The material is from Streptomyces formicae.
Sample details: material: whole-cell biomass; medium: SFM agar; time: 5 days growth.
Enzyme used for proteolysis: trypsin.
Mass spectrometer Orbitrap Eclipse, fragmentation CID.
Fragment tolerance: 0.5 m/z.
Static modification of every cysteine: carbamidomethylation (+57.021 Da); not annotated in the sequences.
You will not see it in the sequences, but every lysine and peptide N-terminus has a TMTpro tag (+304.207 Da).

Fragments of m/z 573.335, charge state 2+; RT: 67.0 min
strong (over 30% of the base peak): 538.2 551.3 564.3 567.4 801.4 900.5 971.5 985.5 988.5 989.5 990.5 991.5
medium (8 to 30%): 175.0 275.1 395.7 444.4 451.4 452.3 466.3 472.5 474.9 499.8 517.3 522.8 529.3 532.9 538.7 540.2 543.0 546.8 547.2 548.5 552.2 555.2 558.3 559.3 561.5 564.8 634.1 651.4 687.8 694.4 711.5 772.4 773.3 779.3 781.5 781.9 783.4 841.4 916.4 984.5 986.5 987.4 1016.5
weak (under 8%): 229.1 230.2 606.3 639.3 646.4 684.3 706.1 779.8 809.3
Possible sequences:
1. FYSVVAR	90%
Mods: only the fixed ones | Formula: C48[13C]7H85N11[15N]2O13 | Bonds covered: 5 of 6 | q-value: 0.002 | Neutral mass: 1144.655 Da | Residues the ladder does not order: Y2-S3
Labelled peaks:
| m/z | ion |
|---|---|
| 175.0 | y1 |
| 229.1 | y2-NH3 |
| 444.4 | y4 |
| 564.3 | parent-H2O++ |
| 684.3 | b3-H2O |
| 694.4 | y6 |
| 783.4 | b4-H2O |
| 801.4 | b4 |
| 900.5 | b5 |
| 971.5 | b6 |